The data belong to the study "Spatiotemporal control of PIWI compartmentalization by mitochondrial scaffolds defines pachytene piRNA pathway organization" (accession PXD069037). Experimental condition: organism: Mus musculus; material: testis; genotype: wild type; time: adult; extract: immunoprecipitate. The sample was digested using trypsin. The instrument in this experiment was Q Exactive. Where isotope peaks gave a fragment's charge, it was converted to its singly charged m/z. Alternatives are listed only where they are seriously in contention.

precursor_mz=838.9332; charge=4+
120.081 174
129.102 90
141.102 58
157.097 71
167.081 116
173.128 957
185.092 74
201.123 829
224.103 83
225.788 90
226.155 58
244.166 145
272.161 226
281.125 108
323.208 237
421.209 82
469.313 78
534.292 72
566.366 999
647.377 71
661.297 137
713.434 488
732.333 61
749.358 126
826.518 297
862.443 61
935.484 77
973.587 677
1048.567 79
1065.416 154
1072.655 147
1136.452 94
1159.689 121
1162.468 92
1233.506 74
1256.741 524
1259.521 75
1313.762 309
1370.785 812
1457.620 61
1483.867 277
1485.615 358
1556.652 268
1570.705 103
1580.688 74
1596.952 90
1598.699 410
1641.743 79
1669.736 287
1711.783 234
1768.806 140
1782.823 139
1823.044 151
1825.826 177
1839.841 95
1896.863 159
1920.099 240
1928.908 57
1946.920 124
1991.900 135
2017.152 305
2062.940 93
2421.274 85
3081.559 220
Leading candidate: TVAPSTC(+57.02)SKPM(+15.99)C(+57.02)PPPELLGGPSVFIFPPKPK
P(correct): 0.95
Mods: carbamidomethylation on C7, oxidation on M11 and carbamidomethylation on C12; Elemental formula: C153H242N36O42S3; Error: -1.0 ppm; Bonds covered: 19 of 30; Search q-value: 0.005; Precursor neutral mass: 3351.704 Da; Residues the ladder does not order: T1-V2, P4-K9, P10-C12, P15-E16, P28-K29, P30-K31
Ions assigned: 566.366 = y5, 173.128 = a2, 201.123 = b2, 1370.785 = y13, 973.587 = y8, 1256.741 = y11, 713.434 = y6, 1313.762 = y12, 2017.152 = y19, 826.518 = y7, 1483.867 = y14, 1920.099 = y18, 323.208 = internal PPK, 272.161 = b3, 3081.559 = y28, 120.081 = F immonium, 1823.044 = y17, 1072.655 = y9, 244.166 = y2, 661.297 = internal PSTC(+57.02)SK, 1159.689 = y10, 167.081 = internal PS-H2O, 129.102 = y1-H2O, 1596.952 = y15, 2421.274 = y22, 421.209 = internal PPPE, 469.313 = y4, 185.092 = internal PS, 534.292 = internal PPPEL, 647.377 = internal PPPELL, 157.097 = internal PS-CO, 226.155 = y2-H2O